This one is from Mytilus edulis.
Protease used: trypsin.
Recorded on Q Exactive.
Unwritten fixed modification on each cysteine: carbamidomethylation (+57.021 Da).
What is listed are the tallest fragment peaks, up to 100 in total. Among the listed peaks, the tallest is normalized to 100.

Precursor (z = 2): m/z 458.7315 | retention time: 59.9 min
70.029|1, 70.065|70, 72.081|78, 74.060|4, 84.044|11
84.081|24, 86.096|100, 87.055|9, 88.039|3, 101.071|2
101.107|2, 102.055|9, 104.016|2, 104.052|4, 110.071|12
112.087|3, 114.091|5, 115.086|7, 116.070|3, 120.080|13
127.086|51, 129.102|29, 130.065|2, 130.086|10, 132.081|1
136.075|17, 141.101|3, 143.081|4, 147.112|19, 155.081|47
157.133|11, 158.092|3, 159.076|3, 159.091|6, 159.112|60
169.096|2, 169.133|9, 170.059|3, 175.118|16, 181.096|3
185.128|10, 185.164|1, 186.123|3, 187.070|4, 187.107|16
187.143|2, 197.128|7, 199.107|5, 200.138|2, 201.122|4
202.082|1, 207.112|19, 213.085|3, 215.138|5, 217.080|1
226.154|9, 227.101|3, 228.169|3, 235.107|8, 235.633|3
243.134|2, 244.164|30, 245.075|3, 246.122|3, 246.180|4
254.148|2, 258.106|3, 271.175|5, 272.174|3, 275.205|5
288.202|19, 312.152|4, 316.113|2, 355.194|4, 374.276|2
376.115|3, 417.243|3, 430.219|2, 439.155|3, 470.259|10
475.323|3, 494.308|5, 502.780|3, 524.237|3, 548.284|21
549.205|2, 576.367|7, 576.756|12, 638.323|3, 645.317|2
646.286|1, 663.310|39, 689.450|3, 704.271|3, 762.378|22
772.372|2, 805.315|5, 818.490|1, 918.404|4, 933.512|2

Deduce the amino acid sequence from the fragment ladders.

The precursor, m/z 458.7315 with charge state 2+, has neutral mass 915.448 Da.

The y ladder begins at 19.018 (water plus a proton) and is read from the C-terminus:
y1 175.118: +156.100 = R
y2 288.202: +113.084 = L/I
y3 417.243: +129.041 = E
y4 548.284: +131.041 = M
y5 663.310: +115.026 = D
y6 762.378: +99.068 = V
The gap from the last y ion to the whole peptide (MH+) is 154.08, which corresponds to a gap (could be G + P, in either order)

The b series goes from the N-terminus, and its starting value is a proton (1.007):
b2 155.081: +154.074 = a gap (could be G + P, in either order)
b3 254.148: +99.067 = V

What the steps support is (154.074 Da)VDMELR; they leave the rest open. L stands for leucine or isoleucine, which have the same mass.

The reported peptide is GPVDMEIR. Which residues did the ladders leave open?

The gap of 154.074 is GP, calculated 154.074.
The peptide's calculated mass is 915.448 Da.

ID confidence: 99%
Fragment matches: 70.065 -> imm. P | 72.081 -> imm. V | 84.044 -> imm. E-H2O | 86.096 -> imm. L/I | 88.039 -> imm. D | 102.055 -> imm. E | 104.052 -> imm. M | 112.087 -> imm. R-NH3 | 127.086 -> a2 | 155.081 -> b2 | 158.092 -> y1-NH3 | 169.133 -> int PV-CO | 175.118 -> y1 | 197.128 -> int PV | 215.138 -> int EI-CO | 226.154 -> a3 | 243.134 -> int EI | 254.148 -> b3 | 271.175 -> y2-NH3 | 288.202 -> y2 | 312.152 -> int PVD | 376.115 -> int DME | 417.243 -> y3 | 430.219 -> y7(2+) | 548.284 -> y4 | 646.286 -> y5-NH3 | 663.310 -> y5 | 762.378 -> y6